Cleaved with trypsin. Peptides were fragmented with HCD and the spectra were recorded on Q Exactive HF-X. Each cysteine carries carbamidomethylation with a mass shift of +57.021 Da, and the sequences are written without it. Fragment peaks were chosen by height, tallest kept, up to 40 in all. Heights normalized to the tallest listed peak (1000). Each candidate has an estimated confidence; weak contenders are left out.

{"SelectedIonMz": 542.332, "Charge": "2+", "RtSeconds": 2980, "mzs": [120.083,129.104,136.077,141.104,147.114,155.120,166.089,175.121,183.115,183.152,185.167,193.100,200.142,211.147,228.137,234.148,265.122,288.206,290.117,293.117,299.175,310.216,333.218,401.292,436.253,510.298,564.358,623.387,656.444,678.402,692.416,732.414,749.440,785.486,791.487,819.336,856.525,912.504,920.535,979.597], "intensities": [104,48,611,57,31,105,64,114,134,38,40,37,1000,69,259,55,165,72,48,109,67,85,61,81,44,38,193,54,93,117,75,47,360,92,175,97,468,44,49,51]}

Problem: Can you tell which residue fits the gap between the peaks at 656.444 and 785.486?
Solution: The residue matching the gap of 129.042 is glutamate (E), residue mass 129.043.

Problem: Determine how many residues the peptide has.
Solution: Length: 10 residues.

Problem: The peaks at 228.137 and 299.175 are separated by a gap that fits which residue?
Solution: The distance between the peaks is 71.038, which fits the residue mass of alanine (A), 71.037.

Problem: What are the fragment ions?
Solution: 147.114 [y1], 234.148 [y2], 333.218 [y3], 656.444 [y6], 785.486 [y7], 856.525 [y8], 228.137 [b2], 299.175 [b3], 129.104 [y1-18], 200.142 [a2], 310.216 [PLV internal]

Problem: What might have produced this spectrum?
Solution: NIAEIPLVSK - 0.99

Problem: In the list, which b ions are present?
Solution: b2 and b3.

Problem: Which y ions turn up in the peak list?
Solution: y1, y2, y3, y6, y7 and y8.

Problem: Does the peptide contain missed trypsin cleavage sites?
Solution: Zero missed sites.